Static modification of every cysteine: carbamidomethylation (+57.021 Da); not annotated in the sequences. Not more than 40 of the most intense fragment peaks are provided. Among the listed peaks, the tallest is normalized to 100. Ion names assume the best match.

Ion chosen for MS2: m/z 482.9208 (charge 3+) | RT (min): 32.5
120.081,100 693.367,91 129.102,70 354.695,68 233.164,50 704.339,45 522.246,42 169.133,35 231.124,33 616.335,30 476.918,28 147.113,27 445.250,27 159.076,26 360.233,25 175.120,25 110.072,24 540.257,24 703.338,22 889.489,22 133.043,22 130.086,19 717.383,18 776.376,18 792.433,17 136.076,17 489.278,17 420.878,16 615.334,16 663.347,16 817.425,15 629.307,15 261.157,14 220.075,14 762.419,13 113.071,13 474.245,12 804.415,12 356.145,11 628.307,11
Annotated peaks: 175.120 [y1], 360.233 [y3], 489.278 [y4], 693.367 [y6], 792.433 [y7], 889.489 [y8], 445.250 [y8^2], 540.257 [b4-H2O], 628.307 [b11-NH3^2], 476.918 [parent-H2O^3], 110.072 [imm(H)], 120.081 [imm(F)], 136.076 [imm(Y)]
Match: EYKHPVGFEGKR, probability 99%
Modified residues: none
Explained intensity: 38%
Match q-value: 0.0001
From protein: Dimethylaniline monooxygenase [N-oxide-forming] 2 (Fmo2, Q8K2I3)
Observed mass: 1445.741 Da

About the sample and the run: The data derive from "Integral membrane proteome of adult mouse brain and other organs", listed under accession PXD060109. Taxonomy: Mus musculus. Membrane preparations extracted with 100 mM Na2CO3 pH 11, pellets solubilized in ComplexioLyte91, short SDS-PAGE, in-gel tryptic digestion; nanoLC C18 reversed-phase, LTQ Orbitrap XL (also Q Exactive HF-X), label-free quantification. Sample details: genotype: wild type; material: bladder; extract: integral membrane fraction (carbonate-extracted); time: adult. Protein digestion was performed with trypsin.